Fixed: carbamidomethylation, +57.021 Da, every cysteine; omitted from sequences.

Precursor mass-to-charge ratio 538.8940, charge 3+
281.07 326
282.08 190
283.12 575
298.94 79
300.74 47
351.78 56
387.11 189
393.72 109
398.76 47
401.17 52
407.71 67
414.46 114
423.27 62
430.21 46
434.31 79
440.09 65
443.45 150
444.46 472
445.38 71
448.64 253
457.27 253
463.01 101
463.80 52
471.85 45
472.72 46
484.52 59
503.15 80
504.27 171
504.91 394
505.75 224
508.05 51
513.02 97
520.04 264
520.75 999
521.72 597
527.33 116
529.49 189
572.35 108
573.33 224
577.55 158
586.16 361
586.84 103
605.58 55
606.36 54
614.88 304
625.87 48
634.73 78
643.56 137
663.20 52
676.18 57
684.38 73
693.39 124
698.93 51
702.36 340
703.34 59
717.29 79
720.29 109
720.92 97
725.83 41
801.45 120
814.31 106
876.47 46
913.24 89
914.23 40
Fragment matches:
* 387.11 = y3 or b4-NH3
* 401.17 = y7++
* 407.71 = b7++
* 444.46 = y4
* 445.38 = y4 isotope
* 457.27 = b8++
* 573.33 = y5
* 586.16 = b10++
* 614.88 = b11++
* 693.39 = y12++
* 702.36 = y6
* 703.34 = y6 isotope
* 720.92 = b13++
* 801.45 = y7
* 814.31 = b7
Plausible peptides:
1) DNSSHCIVEEGPDR (0.99)
PTMs: only the fixed ones
Formula: C63H99N21O27S
Precursor error: -8.6 ppm
Share of listed intensity explained: 29%
Bond coverage: 7 of 13
Residues whose order the peaks leave open: D1-N2, S3-I7, P12-D13

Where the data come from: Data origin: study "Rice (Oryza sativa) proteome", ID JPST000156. organism=Oryza sativa. Shotgun proteogenomics of undifferentiated cultured rice cells to build a proteome database that maps peptides to the rice genome and finds novel gene features. Tryptic digests were analysed unfractionated or after strong cation exchange or isoelectric focusing fractionation. Tryptic digests of cultured rice cell proteins, optionally fractionated by SCX or IEF; nanoLC-MS/MS on an LTQ Orbitrap hybrid ion trap-orbitrap. Sample conditions: material: undifferentiated cultured cells; extract: tryptic digest; fraction: IEF fraction 1. Cleaved with trypsin. Which instrument? LTQ Orbitrap. Fragment masses are of low resolution, good to about 0.5 m/z.